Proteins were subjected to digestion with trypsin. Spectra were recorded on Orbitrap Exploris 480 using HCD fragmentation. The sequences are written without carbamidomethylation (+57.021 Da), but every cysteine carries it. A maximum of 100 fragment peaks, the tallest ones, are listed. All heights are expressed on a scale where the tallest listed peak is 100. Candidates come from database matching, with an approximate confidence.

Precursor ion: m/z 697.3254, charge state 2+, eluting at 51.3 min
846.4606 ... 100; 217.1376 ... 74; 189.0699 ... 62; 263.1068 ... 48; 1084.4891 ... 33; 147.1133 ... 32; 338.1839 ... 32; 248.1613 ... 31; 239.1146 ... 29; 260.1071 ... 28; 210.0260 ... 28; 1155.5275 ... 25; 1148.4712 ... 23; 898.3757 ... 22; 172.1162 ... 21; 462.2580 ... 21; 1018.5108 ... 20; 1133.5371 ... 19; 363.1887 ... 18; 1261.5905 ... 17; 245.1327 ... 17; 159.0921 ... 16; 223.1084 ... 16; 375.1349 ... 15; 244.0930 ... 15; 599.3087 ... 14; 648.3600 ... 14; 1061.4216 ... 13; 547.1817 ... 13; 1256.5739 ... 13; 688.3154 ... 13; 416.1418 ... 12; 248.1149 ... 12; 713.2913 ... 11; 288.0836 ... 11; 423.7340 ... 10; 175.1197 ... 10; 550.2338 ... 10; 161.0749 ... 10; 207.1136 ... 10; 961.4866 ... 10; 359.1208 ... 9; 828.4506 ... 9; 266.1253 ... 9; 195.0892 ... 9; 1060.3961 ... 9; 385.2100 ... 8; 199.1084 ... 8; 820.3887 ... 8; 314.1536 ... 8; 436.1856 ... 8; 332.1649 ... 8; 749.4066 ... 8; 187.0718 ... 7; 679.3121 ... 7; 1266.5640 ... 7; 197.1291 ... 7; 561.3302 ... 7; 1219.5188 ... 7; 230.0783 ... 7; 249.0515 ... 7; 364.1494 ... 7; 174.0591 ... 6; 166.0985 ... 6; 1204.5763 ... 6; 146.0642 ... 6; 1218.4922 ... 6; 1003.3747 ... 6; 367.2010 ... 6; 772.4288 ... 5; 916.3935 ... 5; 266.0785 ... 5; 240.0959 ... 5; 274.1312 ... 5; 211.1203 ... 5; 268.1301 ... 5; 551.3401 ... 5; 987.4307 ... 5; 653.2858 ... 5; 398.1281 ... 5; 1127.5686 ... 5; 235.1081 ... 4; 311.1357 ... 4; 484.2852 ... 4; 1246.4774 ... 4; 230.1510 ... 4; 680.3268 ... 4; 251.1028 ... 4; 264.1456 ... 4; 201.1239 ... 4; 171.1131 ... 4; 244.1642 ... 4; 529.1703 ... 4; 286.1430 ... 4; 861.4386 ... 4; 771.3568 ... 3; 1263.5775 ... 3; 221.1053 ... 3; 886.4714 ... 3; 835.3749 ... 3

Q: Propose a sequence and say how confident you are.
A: HTAPAGYWGDYR, probability 0.90

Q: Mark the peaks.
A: 159.0921 imm(W) | 175.1197 y(1) | 211.1203 a(2) | 221.1053 b(2)-H2O | 239.1146 b(2) | 338.1839 y(2) | 436.1856 y(3)-NH3 | 688.3154 prec-H2O²⁺ | 916.3935 y(7) | 987.4307 y(8) | 1084.4891 y(9) | 1155.5275 y(10) | 1219.5188 b(11) | 1256.5739 y(11)
Likely interfering peptide: MGADGDPTSVVDTK (2+), giving 147.1133 y(1) | 189.0699 b(2) | 248.1613 y(2) | 260.1071 b(3) | 363.1887 y(3) | 375.1349 b(4) | 462.2580 y(4) | 547.1817 b(6) | 561.3302 y(5) | 648.3600 y(6) | 749.4066 y(7) | 846.4606 y(8) | 961.4866 y(9) | 1018.5108 y(10) | 1133.5371 y(11) | 1204.5763 y(12) | 1261.5905 y(13)